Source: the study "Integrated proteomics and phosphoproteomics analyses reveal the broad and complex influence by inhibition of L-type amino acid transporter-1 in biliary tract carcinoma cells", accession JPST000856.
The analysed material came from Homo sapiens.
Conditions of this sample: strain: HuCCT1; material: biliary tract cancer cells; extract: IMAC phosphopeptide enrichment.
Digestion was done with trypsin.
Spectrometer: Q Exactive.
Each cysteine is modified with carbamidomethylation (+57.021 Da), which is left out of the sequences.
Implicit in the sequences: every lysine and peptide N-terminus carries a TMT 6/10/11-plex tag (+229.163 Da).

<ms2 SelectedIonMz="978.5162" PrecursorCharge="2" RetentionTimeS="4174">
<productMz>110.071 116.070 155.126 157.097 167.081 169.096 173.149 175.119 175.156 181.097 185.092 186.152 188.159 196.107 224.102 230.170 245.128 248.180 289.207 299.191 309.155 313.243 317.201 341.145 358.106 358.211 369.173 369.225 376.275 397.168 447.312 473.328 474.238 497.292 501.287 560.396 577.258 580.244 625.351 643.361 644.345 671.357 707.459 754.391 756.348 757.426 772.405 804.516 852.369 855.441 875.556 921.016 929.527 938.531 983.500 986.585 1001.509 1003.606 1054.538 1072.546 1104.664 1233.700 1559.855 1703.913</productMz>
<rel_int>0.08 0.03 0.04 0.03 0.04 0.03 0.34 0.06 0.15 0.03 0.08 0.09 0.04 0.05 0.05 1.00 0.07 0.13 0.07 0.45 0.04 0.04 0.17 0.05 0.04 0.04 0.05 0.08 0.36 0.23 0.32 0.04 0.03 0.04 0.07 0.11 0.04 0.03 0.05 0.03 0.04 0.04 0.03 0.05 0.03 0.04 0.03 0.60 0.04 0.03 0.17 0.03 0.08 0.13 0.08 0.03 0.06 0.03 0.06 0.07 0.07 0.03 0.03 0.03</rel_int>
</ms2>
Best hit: S(+79.97)PTQETQAPFIAK - near certain
Modified residues: phosphorylation on S1
Formula: C79[13C]8H141N18[15N]2O28P
Precursor mass error: +0.4 ppm
Share of listed intensity explained: 54%
Bond coverage: 10 of 12
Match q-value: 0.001
Cleavage: one end was not made by the enzyme
Order not shown by the fragments: P2-Q4
Assignments: 230.170 cleaved tag, 804.516 y5, 376.275 y1, 447.312 y2, 397.168 b1, 875.556 y6, 560.396 y3, 929.527 precursor-H3PO4^2, 983.500 b7-H3PO4, 1104.664 y8, 1054.538 b8-H3PO4, 369.173 a1, 625.351 b4-H3PO4, 754.391 b5-H3PO4, 497.292 b3-H3PO4, 852.369 b5, 358.211 internal PFI, 577.258 b3-H2O, 707.459 y4, 1559.855 y12, 1003.606 y7, 855.441 b6-H3PO4, 1233.700 y9, 986.585 y7-NH3